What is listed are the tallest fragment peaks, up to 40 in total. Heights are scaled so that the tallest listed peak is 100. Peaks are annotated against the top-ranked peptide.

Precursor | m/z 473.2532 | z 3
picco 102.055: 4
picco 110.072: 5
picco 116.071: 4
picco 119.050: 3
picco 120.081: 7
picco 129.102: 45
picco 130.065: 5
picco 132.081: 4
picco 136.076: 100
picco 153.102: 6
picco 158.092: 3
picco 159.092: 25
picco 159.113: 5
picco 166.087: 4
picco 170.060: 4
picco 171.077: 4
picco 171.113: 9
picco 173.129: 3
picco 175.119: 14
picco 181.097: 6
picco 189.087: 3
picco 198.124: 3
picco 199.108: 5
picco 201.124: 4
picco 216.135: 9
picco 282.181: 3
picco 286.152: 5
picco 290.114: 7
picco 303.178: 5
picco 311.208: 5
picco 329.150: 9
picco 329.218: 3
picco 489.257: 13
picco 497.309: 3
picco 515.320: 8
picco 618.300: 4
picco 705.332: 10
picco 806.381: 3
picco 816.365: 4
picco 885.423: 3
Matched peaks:
ion	m/z
y(1)	175.119
y(2)	303.178
y(3)	489.257
y(4)	618.300
y(5)	705.332
y(6)	806.381
b(2)	216.135
b(3)	329.218
b(5)	515.320
y(1)-NH3	158.092
y(2)-NH3	286.152
y(7)-H2O	885.423
b(2)-H2O	198.124
b(2)-NH3	199.108
b(3)-H2O	311.208
b(5)-H2O	497.309
imm(E)	102.055
imm(W)	159.092
Suggested sequence: SKLSVPTSEWQR
ID confidence: near certain, 99%
Molecular formula: C62H100N18O20 | Precursor mass error: +1.2 ppm | Matched intensity: 34% | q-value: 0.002 | From protein: Immunoglobulin heavy constant mu (IGHM, G1THZ6) | Location: 298-309 | Neutral mass: 1416.738 Da | Peptide ends: one end was not made by the enzyme | Residues the ladder does not order: S1-K2, S4-V5

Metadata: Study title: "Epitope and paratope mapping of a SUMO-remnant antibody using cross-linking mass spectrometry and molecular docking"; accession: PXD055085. Species sampled: Oryctolagus sp. 'Rabbit_OD'. Recorded for this sample: material: purified SUMO-remnant antibody; dose: 1 µg antibody; extract: AspN digest. These are HCD spectra.